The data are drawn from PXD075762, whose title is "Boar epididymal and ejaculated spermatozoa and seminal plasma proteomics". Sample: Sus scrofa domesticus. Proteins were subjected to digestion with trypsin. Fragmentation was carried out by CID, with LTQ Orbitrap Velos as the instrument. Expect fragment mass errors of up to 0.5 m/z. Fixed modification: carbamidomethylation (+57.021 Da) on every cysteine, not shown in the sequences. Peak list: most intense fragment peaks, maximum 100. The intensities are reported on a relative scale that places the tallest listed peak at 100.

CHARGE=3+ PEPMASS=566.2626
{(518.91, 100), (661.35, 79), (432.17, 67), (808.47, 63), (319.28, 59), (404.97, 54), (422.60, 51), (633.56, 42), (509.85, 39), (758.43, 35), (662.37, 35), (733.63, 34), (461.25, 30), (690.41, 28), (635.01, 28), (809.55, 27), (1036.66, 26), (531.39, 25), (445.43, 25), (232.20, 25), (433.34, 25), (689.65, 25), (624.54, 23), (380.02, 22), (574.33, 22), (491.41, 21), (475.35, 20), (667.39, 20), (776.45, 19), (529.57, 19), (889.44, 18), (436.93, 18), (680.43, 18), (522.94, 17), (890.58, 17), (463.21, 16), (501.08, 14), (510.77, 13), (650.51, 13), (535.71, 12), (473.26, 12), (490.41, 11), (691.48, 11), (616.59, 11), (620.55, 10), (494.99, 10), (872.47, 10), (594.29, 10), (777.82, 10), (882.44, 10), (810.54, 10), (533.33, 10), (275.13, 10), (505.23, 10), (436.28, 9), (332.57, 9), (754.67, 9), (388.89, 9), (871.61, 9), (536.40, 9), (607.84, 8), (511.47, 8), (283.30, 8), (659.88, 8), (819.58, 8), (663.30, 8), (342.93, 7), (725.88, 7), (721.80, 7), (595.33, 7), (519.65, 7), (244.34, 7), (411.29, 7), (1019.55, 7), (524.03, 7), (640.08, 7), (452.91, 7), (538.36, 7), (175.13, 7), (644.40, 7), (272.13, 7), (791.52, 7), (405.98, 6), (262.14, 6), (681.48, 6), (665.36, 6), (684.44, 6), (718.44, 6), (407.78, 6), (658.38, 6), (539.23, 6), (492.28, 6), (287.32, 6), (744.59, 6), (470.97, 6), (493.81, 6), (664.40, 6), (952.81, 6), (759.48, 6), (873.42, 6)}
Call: HHEAVDSIM[Oxidation]NDLSGR
Confidence: 99%
Also possible: none
Molecular formula: C68H109N23O26S
Matched intensity: 55%
Observed mass: 1695.766 Da
Fragment matches: y1 = 175.13, y2 = 232.20, y3 = 319.28, y4 = 432.17, y6 = 661.35, y7 = 808.47, y7^2 = 404.97, y8^2 = 461.25, b2 = 275.13, b4 = 475.35, b5 = 574.33, b7 = 776.45, b7^2 = 388.89, b8 = 889.44, b8^2 = 445.43, b9 = 1036.66, b9^2 = 518.91, b11^2 = 633.56, b11^3 = 422.60, b13^2 = 733.63, y6-17 = 644.40, b7-18 = 758.43, b8-18^2 = 436.28, b9-18^2 = 509.85, y4+i = 433.34, y6+i = 662.37, b7-18+i = 759.48, y7+i = 809.55